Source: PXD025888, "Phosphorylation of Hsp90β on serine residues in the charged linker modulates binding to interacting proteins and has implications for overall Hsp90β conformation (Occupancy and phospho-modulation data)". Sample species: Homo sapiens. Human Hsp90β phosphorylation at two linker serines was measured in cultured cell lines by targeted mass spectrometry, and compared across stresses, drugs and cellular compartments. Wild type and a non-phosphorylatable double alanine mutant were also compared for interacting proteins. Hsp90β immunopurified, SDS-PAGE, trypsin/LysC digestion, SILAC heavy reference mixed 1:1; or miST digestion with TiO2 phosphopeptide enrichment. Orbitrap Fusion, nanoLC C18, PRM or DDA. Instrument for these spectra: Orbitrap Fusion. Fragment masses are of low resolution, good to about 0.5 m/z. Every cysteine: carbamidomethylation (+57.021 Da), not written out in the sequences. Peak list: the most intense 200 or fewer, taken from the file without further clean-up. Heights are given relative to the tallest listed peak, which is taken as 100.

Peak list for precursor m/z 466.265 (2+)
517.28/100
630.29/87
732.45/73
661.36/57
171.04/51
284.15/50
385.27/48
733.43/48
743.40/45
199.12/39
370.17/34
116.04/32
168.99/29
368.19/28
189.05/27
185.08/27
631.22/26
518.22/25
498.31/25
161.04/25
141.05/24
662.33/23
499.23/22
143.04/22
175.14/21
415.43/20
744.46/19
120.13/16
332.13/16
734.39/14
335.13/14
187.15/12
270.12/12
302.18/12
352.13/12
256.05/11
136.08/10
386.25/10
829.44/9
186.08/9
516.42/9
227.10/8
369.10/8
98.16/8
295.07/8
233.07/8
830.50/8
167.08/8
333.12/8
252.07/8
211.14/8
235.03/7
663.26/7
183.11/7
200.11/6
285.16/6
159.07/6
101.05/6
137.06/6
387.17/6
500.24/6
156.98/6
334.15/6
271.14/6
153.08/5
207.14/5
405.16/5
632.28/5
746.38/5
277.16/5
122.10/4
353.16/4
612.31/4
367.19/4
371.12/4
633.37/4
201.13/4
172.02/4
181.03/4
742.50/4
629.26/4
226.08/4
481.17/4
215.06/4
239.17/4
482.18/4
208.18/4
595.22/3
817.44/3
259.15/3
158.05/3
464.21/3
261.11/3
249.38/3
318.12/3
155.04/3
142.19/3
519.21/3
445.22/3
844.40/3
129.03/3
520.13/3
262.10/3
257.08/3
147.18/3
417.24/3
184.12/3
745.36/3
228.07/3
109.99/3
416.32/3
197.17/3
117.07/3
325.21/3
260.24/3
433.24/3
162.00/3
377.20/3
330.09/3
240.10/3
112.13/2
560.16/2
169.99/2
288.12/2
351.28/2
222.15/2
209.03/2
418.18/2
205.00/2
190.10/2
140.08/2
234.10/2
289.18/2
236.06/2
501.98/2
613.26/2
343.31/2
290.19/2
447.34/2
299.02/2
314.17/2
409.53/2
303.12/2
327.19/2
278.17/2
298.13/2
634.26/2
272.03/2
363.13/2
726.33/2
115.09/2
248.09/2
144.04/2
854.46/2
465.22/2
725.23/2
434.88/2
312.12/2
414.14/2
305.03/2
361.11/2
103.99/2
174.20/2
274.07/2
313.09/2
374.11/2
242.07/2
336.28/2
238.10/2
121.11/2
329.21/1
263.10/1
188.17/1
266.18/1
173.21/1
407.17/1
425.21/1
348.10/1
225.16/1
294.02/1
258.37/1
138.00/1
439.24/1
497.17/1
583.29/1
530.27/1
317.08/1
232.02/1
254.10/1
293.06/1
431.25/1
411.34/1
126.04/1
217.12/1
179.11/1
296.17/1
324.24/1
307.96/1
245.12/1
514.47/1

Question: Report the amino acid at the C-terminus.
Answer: The residue is arginine (R).

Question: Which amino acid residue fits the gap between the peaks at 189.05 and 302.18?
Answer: The step is 113.13; leucine or isoleucine (L/I) has residue mass 113.08 and matches it.

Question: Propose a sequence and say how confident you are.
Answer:
1) STLLFGQR(+10), probability 99%

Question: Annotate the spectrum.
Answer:
Imm-F: 120.13
a2: 161.04
y1-18: 167.08
b2-18: 171.04
y1: 185.08
b2: 189.05
b3-18: 284.15
y2-18: 295.07
b3: 302.18
y3-18: 352.13
y3: 370.17
y3 M+1: 371.12
y4: 517.28
y4 M+1: 518.22
y5: 630.29
y5 M+1: 631.22
y6: 743.40
y6 M+1: 744.46